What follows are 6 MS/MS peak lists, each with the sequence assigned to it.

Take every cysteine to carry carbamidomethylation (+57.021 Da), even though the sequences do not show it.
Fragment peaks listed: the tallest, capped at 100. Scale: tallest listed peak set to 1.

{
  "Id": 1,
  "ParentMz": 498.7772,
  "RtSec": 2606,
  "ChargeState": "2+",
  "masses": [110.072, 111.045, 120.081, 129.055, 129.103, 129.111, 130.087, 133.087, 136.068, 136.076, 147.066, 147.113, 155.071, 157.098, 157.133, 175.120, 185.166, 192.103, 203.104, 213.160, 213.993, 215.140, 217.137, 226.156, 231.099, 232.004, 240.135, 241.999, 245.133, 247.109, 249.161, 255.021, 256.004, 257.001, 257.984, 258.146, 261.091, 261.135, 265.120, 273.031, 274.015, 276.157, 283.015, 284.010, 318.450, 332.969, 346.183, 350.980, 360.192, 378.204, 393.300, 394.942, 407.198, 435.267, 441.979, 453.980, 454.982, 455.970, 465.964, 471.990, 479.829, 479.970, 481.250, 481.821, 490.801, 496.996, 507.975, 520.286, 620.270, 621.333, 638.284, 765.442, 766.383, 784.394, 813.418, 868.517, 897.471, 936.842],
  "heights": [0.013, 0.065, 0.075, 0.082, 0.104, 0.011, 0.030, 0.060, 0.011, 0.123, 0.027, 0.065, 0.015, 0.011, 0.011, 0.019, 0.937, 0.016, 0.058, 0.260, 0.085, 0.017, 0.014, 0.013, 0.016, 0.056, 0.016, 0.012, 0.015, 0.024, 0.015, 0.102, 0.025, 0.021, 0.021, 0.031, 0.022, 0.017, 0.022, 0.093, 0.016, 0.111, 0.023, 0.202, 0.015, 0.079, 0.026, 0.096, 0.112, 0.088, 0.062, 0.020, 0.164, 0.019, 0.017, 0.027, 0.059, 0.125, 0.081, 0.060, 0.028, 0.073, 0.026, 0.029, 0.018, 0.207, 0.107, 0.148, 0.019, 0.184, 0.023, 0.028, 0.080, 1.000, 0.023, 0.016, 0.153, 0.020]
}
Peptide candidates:
#1 VIYTLMEK [99%]
Error: +3.7 ppm | Organism: Homo sapiens
Assigned peaks:
y1-H2O	129.103
y1-NH3	130.087
imm Y	136.076
y1	147.113
a2	185.166
b2	213.160
TL internal	215.140
LM-CO internal	217.137
LM internal	245.133
YT-H2O internal	247.109
y2-H2O	258.146
ME internal	261.091
YT internal	265.120
y2	276.157
TLM internal	346.183
IYT-H2O internal	360.192
IYT internal	378.204
y3	407.198
y4	520.286
y5	621.333
y6-H2O	766.383
y6	784.394
y7	897.471

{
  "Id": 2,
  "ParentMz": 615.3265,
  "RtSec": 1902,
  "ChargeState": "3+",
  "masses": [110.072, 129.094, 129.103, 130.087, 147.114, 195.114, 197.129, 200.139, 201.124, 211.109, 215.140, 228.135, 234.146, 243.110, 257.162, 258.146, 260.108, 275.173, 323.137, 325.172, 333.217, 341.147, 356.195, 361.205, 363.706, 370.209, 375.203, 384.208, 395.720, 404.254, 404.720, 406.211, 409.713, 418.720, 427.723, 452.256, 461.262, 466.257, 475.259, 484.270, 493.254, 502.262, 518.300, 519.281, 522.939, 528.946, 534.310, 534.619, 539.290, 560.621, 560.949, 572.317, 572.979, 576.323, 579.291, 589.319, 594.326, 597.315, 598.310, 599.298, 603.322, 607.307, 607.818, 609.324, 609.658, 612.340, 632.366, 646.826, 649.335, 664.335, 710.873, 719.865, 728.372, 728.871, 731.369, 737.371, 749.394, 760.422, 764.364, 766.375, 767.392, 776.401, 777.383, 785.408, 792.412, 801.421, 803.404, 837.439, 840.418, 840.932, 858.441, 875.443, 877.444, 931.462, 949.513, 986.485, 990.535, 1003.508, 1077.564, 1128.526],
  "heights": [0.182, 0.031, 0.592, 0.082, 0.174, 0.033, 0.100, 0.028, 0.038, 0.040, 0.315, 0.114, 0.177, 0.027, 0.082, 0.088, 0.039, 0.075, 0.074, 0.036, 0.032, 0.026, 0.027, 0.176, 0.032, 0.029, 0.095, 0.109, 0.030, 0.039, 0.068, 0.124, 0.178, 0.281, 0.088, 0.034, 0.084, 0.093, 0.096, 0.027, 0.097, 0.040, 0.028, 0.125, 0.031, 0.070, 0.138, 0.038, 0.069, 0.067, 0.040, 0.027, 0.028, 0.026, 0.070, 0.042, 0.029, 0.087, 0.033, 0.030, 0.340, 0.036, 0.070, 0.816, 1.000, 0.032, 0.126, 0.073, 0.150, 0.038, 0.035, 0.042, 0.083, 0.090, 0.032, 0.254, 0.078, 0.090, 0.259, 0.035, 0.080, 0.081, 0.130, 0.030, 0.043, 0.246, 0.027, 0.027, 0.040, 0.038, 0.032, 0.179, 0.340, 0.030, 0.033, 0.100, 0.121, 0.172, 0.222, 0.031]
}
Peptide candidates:
#1 ELKGTTHSLLDDKMQK [99%]
Error: +3.6 ppm | Organism: Homo sapiens
Assigned peaks:
imm H	110.072
y1-H2O	129.103
y1-NH3	130.087
y1	147.114
SL internal	201.124
a2	215.140
y2-H2O	257.162
y2-NH3	258.146
MQ internal	260.108
y2	275.173
y5++	325.172
b7-H2O++	375.203
b7++	384.208
y3	406.211
b8-H2O++	418.720
b8++	427.723
b9-H2O++	475.259
b9++	484.270
y4	534.310
y14+++	534.619
y9++	539.290
b11-H2O++	589.319
y10-NH3++	599.298
y10++	607.818
precursor-H2O+++	609.324
precursor-NH3+++	609.658
b6-H2O	612.340
b12-H2O++	646.826
y5	649.335
b13-H2O++	710.873
y13-H2O++	728.372
y13-NH3++	728.871
y13++	737.371
b7-H2O	749.394
y6	764.364
b14-H2O++	776.401
b14++	785.408
y14-H2O++	792.412
y14++	801.421
b15-H2O++	840.418
b15-NH3++	840.932
y7	877.444
b9-H2O	949.513
y8	990.535
y9	1077.564

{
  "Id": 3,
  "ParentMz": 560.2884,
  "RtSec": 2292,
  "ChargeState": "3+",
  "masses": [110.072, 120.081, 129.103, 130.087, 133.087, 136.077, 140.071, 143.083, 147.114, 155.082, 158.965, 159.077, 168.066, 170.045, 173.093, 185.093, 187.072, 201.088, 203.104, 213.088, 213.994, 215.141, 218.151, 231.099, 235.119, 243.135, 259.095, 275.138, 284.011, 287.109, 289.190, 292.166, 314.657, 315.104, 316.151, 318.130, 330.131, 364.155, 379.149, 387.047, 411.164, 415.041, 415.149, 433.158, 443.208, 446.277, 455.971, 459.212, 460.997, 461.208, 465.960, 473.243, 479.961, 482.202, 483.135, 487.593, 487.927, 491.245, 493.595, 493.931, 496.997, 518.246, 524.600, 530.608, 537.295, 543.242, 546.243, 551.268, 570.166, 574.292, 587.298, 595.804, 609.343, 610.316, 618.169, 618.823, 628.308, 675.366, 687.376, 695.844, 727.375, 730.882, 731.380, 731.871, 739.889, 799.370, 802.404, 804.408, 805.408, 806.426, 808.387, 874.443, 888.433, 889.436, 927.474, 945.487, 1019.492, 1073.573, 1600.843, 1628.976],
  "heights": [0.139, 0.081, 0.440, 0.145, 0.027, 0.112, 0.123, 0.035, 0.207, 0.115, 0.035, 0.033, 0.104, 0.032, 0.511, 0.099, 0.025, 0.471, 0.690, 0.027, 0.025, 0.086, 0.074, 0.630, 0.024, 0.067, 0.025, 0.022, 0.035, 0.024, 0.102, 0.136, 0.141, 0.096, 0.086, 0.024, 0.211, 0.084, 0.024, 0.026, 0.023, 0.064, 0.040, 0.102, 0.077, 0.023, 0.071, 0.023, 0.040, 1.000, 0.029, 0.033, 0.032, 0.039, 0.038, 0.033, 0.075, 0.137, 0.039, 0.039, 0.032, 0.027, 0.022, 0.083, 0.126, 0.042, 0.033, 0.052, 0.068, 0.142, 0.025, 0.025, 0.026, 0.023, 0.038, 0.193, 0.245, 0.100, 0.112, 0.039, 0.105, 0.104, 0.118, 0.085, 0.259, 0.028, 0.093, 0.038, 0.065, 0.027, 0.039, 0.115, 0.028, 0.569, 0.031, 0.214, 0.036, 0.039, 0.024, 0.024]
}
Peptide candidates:
#1 AEEIYKAFVHSDAAK [99%]
Error: +4.2 ppm | Organism: Homo sapiens
Assigned peaks:
imm H	110.072
imm F	120.081
y1-H2O	129.103
y1-NH3	130.087
imm Y	136.077
y1	147.114
a2	173.093
b2	201.088
y2	218.151
y3	289.190
y6++	314.657
b3	330.131
HSDA internal	411.164
b4	443.208
KAFV internal	446.277
y9++	473.243
y5	491.245
y13+++	493.595
y13+++ isotope	493.931
y10++	537.295
y11-NH3++	610.316
y11++	618.823
y6	628.308
y12++	675.366
b12++	695.844
y7	727.375
y13-H2O++	730.882
y13-NH3++	731.380
y13++	739.889
y14++	804.408
b7	805.408
y8	874.443
y9-H2O	927.474
y9	945.487
y10	1073.573

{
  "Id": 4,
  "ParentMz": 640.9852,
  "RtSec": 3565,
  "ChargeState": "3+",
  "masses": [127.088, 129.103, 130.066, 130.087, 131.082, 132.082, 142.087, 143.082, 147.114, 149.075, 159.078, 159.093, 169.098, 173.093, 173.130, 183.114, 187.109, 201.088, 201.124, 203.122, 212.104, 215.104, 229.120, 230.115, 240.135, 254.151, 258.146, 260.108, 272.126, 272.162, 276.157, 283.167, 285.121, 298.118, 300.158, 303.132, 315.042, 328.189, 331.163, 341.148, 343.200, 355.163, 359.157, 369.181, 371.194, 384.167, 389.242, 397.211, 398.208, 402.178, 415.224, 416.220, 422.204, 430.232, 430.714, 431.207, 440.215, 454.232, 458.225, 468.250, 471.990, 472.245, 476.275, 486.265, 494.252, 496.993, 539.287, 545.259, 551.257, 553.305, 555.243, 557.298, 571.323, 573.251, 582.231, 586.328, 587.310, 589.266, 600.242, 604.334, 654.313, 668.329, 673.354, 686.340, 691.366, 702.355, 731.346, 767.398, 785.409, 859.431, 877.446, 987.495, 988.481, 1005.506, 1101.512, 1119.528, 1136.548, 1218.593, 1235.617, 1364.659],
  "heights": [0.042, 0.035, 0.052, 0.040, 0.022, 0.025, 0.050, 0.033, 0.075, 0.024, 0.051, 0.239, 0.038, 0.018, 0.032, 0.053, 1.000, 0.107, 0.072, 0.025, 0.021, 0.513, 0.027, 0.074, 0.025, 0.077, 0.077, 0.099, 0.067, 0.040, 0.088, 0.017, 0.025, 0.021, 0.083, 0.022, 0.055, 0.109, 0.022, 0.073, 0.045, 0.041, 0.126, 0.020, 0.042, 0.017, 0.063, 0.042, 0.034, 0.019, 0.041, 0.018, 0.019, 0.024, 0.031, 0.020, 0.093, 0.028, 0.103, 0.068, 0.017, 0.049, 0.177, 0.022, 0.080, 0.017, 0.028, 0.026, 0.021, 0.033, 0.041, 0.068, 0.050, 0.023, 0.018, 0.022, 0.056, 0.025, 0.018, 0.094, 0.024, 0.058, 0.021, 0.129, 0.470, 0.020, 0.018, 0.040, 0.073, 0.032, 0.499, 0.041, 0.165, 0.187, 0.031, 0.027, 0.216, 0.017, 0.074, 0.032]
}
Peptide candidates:
#1 DVLSAAEVMQWSQSLEK [99%]
Error: +2.0 ppm | Organism: Homo sapiens
Assigned peaks:
y1-H2O	129.103
y1-NH3	130.087
SA-CO internal	131.082
AA internal	143.082
y1	147.114
SA internal	159.078
imm W	159.093
AE-CO internal	173.093
LS-CO internal	173.130
LS-H2O internal	183.114
a2	187.109
AE internal	201.088
LS internal	201.124
SAA-H2O internal	212.104
b2	215.104
EV internal	229.120
SAA internal	230.115
LSA-H2O internal	254.151
y2-H2O	258.146
MQ internal	260.108
AAE internal	272.126
LSA internal	272.162
y2	276.157
SQS-H2O internal	285.121
AEV internal	300.158
SQS internal	303.132
b3	328.189
LSAA internal	343.200
SAAE internal	359.157
AAEV internal	371.194
QWS-H2O internal	384.167
y3	389.242
b4-H2O	397.211
QWS internal	402.178
b4	415.224
y7-NH3++	430.714
QSLE internal	458.225
b5-H2O	468.250
y4	476.275
y8-H2O++	494.252
b6-H2O	539.287
VMQW internal	545.259
b6	557.298
y5-H2O	586.328
y5-NH3	587.310
y5	604.334
b7-H2O	668.329
y6-H2O	673.354
b7	686.340
y6	691.366
b8-H2O	767.398
b8	785.409
y7-H2O	859.431
y7	877.446
y8-H2O	987.495
y8-NH3	988.481
y8	1005.506
y9-NH3	1119.528
y9	1136.548
y10-NH3	1218.593
y10	1235.617
y11	1364.659

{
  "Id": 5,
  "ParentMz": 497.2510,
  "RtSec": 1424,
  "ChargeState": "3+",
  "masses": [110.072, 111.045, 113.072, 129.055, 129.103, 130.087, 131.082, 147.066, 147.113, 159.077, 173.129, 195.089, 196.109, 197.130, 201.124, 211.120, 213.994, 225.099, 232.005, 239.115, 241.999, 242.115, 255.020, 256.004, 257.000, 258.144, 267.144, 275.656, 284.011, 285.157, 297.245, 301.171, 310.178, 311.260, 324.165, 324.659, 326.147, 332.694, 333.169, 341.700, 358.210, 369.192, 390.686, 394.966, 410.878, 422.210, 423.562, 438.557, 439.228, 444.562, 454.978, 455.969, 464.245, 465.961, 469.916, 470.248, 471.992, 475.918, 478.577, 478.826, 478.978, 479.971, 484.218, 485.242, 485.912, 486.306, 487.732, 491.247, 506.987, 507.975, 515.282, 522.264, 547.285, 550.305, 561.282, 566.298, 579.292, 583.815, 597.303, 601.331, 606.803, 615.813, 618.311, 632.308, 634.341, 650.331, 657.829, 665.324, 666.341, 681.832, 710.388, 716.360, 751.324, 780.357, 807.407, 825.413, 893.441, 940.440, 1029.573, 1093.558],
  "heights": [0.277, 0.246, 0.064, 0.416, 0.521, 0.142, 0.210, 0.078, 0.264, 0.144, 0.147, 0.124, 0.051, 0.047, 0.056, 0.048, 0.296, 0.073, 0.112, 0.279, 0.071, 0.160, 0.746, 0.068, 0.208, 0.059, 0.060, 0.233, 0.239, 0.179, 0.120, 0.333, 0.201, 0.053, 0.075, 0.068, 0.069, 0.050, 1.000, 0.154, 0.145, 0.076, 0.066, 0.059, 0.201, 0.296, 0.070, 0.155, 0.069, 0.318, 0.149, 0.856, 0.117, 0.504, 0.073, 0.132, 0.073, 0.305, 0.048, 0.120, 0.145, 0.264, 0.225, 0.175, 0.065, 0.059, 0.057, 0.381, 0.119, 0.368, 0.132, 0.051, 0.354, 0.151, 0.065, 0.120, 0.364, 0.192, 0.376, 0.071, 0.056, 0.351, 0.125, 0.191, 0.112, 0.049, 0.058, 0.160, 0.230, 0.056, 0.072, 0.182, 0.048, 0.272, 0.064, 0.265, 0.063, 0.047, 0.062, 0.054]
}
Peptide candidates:
#1 GTTHSLLDDKM[Oxidation]QK [99%]
Error: +4.6 ppm | Organism: Homo sapiens
Assigned peaks:
imm H	110.072
y1-H2O	129.103
y1-NH3	130.087
a2	131.082
y1	147.113
b2	159.077
b3-H2O	242.115
y2-NH3	258.144
y4-NH3++	267.144
y4++	275.656
y5-CH4SO++	301.171
y5-H2O++	324.165
y5-NH3++	324.659
THS internal	326.147
y5++	333.169
y3-CH4SO	358.210
y6++	390.686
y10+++	410.878
y3	422.210
y11+++	444.562
precursor-CH4SO+++	475.918
b5	484.218
y4-CH4SO	486.306
precursor-H2O+++	491.247
y9-CH4SO++	515.282
y9++	547.285
y4	550.305
b6-H2O	579.292
y10-CH4SO++	583.815
b6	597.303
y5-CH4SO	601.331
y10-H2O++	606.803
y10++	615.813
y11-CH4SO++	634.341
y11-NH3++	657.829
y5	665.324
y11++	666.341
b7	710.388
y6-CH4SO	716.360
y6	780.357
b8-H2O	807.407
b8	825.413
y7	893.441
b9	940.440
y9	1093.558

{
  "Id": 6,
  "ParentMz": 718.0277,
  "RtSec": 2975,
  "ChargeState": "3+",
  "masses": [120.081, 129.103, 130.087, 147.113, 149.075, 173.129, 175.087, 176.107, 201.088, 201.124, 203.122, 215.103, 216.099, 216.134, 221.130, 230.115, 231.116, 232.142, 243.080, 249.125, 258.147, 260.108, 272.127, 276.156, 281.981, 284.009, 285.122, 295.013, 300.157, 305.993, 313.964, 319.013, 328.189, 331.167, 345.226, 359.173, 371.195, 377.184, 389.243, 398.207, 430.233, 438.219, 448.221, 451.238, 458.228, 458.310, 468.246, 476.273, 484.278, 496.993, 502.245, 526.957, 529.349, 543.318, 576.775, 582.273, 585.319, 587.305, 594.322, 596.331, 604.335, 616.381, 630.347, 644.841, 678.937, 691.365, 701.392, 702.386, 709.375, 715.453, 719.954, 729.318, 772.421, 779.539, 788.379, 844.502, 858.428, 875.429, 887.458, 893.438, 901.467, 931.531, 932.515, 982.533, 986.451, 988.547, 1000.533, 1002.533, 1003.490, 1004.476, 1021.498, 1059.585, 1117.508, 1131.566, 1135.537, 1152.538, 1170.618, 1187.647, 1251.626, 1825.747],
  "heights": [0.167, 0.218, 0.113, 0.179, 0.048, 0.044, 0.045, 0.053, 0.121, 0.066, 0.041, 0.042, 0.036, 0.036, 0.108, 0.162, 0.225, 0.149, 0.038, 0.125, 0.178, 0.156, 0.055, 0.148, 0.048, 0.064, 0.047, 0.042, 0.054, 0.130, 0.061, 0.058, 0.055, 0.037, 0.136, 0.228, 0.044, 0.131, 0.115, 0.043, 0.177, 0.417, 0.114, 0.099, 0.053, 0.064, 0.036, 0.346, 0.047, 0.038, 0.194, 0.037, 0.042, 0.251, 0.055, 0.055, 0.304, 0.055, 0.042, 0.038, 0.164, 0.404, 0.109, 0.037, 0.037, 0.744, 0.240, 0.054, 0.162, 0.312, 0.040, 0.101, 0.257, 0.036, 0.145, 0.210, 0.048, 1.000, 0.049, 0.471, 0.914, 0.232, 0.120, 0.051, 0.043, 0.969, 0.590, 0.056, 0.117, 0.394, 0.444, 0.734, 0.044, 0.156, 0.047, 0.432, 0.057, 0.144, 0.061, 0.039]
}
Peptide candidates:
#1 SKDVLSAAEVMQW[Oxidation]SQSLEK [99%]
Error: +4.4 ppm | Organism: Homo sapiens
Assigned peaks:
y1-H2O	129.103
y1-NH3	130.087
y1	147.113
LS-CO internal	173.129
AE internal	201.088
LS internal	201.124
VM-CO internal	203.122
DV internal	215.103
SQ internal	216.099
b2	216.134
SAA internal	230.115
VM internal	231.116
y2-H2O	258.147
MQ internal	260.108
AAE internal	272.127
y2	276.156
AEV internal	300.157
DVL internal	328.189
b3	331.167
VMQ internal	359.173
AAEV internal	371.195
y3	389.243
b4	430.233
y7-H2O++	438.219
b9++	451.238
QSLE internal	458.228
y4	476.273
y8-H2O++	502.245
b5	543.318
y9++	576.775
y5-NH3	587.305
y5	604.335
b6	630.347
y6	691.365
b7	701.392
b8	772.421
y7-H2O	875.429
y7	893.438
b9	901.467
b10-H2O	982.533
b10	1000.533
b18++	1003.490
y8-NH3	1004.476
y8	1021.498
b11	1131.566
y9	1152.538
y10	1251.626

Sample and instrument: Source organism: Homo sapiens. Digested with trypsin. Precursors were fragmented using HCD.